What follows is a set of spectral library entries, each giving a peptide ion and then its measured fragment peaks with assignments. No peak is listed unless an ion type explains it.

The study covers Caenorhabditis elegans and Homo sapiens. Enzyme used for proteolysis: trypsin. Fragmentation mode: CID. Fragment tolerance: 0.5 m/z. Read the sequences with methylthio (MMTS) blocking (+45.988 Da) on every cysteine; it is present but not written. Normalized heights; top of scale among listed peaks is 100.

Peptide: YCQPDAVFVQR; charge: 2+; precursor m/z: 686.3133
931.4,100.0 = y8
441.1,38.6 = b3
549.3,35.1 = y4
530.2,16.9 = y9²⁺
550.3,12.6 = y4+i
823.2,12.2 = b7
442.1,10.3 = b3+i
648.3,10.2 = y5
313.2,9.2 = b2
402.2,5.8 = y3
303.1,5.4 = y2
724.2,4.4 = b6
630.3,4.0 = y5-H2O
Estimated confidence: near certain, 99%

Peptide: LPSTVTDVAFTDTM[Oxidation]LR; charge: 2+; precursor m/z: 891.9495
970.4,100.0 = y8
835.4,90.4 = y15²⁺
752.3,68.8 = y6
1285.5,66.5 = y11
883.0,44.1 = p-H2O²⁺
1286.4,36.4 = y11+i
536.2,29.3 = y4
1184.5,28.9 = y10
899.3,28.0 = y7
651.3,26.2 = y5
714.2,24.5 = b7
1069.6,22.7 = y9
480.3,18.2 = b5-H2O
1384.5,18.0 = y12
795.3,17.2 = b8-H2O
1185.6,11.8 = y10+i
Estimated confidence: near certain, 99%